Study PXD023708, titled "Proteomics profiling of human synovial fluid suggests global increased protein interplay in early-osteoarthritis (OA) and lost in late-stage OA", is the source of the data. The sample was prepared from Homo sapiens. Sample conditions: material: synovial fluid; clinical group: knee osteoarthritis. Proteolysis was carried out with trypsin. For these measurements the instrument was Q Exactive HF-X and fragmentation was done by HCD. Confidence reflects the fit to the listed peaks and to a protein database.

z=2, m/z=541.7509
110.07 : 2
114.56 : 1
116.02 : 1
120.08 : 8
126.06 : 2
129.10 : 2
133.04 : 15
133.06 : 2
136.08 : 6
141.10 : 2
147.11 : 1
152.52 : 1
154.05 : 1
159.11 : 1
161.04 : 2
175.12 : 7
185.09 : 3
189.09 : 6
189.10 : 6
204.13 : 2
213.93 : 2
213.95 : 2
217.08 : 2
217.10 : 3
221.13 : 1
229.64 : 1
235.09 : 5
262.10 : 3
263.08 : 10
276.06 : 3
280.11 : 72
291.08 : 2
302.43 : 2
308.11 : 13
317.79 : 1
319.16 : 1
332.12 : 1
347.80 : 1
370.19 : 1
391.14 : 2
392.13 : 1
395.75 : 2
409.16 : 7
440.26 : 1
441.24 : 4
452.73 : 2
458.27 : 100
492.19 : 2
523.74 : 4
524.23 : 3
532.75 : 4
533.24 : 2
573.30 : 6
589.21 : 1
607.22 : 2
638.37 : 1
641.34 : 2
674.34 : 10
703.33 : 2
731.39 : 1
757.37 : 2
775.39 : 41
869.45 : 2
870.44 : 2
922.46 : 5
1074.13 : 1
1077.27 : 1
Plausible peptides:
  C[Carbamidomethyl]FTTDPSVR (near certain, 99%)
Elemental formula: C45H71N13O16S | Error: +0.9 ppm | Share of listed intensity explained: 75% | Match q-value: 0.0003 | Protein match: Plasminogen (PLG, P00747) | Location: 437-445 | Species: Homo sapiens
Fragment ions:
* 120.08 = imm F
* 133.04 = a1
* 175.12 = y1
* 185.09 = int(PS)
* 221.13 = y4-NH3²⁺
* 229.64 = y4²⁺
* 280.11 = a2
* 308.11 = b2
* 391.14 = b3-H2O
* 409.16 = b3
* 440.26 = y4-H2O
* 441.24 = y4-NH3
* 452.73 = y8-H2O²⁺
* 458.27 = y4
* 492.19 = b4-H2O
* 532.75 = precursor-H2O²⁺
* 533.24 = precursor-NH3²⁺
* 573.30 = y5
* 607.22 = b5-H2O
* 674.34 = y6
* 757.37 = y7-H2O
* 775.39 = y7
* 922.46 = y8